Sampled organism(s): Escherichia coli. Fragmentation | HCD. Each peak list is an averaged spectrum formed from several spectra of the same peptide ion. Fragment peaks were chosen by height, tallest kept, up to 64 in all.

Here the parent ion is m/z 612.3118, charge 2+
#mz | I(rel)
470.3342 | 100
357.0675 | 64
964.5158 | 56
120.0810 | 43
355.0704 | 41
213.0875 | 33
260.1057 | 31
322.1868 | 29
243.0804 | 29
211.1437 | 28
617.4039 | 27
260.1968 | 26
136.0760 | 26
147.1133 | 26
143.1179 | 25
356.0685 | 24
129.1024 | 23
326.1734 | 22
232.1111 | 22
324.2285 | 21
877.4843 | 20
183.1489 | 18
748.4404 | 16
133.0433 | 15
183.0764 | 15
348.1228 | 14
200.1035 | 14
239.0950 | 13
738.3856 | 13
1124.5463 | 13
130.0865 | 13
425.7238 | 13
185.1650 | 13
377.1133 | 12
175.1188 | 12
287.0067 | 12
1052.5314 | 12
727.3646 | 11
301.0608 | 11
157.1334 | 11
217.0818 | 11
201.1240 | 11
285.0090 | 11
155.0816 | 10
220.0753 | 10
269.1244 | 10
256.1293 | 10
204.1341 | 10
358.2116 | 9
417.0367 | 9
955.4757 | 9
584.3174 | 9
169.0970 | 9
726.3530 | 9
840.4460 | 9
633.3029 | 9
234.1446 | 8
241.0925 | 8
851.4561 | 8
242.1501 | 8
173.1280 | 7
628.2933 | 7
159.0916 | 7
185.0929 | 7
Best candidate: VC[+57.0215]SEMFPLLK
Posterior probability: 99%
Formula: C55H90N12O15S2; Share of listed intensity explained: 41%
What each peak is:
immonium F	120.0810
y1-H2O	129.1024
y1-NH3	130.0865
immonium C(cam)	133.0433
y1	147.1133
a2	232.1111
b2	260.1057
y2	260.1968
internal PLL	324.2285
internal SEM	348.1228
internal FPL	358.2116
internal C[+57.0215]SE	377.1133
y4	470.3342
y5	617.4039
y6	748.4404
y7	877.4843
y8	964.5158
y9	1124.5463